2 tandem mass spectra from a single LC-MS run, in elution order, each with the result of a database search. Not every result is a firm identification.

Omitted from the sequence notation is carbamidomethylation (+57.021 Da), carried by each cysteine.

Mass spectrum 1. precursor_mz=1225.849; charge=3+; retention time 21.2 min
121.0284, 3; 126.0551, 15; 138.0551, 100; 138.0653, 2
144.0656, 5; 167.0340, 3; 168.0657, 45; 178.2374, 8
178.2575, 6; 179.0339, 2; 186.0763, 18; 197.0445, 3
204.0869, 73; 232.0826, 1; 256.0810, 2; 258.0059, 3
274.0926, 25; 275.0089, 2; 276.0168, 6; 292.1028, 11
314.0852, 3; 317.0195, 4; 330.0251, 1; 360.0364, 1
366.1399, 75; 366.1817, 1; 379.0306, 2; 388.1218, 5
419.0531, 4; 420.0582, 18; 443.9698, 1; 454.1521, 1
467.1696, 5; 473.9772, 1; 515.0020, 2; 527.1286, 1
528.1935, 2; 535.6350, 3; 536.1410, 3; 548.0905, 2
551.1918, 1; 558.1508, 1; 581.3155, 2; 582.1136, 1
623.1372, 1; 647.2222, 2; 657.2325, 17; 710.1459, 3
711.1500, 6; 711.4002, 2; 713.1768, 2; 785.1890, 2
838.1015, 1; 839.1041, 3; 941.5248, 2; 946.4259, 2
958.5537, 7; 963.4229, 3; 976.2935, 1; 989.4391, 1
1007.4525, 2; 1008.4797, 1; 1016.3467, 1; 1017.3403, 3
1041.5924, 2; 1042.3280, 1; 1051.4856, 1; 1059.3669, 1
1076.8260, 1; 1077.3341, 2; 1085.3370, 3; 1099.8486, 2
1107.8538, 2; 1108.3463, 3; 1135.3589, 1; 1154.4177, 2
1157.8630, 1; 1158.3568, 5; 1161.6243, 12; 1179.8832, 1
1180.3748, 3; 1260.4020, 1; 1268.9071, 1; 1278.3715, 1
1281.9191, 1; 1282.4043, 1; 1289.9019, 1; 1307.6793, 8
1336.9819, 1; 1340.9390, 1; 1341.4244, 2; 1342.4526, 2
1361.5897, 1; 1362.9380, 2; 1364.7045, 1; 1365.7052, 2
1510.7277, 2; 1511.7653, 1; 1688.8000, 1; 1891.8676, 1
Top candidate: unassigned

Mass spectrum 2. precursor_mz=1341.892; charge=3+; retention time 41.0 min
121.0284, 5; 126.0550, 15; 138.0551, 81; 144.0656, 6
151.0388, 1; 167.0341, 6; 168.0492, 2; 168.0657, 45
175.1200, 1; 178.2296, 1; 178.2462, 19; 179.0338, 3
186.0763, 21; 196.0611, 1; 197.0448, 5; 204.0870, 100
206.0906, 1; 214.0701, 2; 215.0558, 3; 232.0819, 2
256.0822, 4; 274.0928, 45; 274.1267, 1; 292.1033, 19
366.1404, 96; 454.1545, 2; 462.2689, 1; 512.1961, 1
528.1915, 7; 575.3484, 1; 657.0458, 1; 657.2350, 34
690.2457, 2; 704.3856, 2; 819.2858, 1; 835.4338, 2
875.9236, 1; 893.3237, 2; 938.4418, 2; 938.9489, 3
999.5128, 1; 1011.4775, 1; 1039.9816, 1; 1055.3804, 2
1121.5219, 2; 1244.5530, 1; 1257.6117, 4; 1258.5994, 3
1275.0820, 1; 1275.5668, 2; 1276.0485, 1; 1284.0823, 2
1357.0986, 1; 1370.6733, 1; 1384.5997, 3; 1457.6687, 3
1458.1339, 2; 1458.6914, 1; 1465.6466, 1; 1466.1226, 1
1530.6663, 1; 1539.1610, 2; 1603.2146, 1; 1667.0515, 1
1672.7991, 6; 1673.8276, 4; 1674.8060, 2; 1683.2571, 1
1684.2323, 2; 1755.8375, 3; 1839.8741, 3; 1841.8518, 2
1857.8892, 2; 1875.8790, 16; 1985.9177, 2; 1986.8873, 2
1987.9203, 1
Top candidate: N(+2350.83)TSISTAYMELSSLR (90%)
Peak labels: 175.1200 = y1 | 462.2689 = y4 | 575.3484 = y5 | 704.3856 = y6 | 835.4338 = y7 | 1257.6117 = y11 | 1370.6733 = y12 | 138.0551 = ox HexNAc fragment | 144.0656 = ox HexNAc fragment | 168.0657 = ox HexNAc-2H2O | 186.0763 = ox HexNAc-H2O | 204.0870 = ox HexNAc | 274.0928 = ox NeuAc-H2O | 292.1033 = ox NeuAc | 366.1404 = ox HexHexNAc | 512.1961 = ox HexHexNAcFuc | 528.1915 = ox Hex2HexNAc | 657.2350 = ox HexHexNAcNeuAc | 938.4418 = Y1²⁺ | 1011.4775 = Y1+Fuc²⁺ | 1039.9816 = Y2²⁺ | 1672.7991 = Y0 | 1875.8790 = Y1 | 938.9489 = Y1²⁺ 13C

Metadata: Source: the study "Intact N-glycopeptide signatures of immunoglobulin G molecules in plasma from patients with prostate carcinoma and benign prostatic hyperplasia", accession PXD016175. Taxon: Homo sapiens. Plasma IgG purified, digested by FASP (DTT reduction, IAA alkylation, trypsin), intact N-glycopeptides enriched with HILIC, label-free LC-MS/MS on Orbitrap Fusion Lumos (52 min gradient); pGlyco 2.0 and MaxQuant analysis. Protease: trypsin. Mass spectrometer: Orbitrap Fusion Lumos. Fragmentation method: HCD.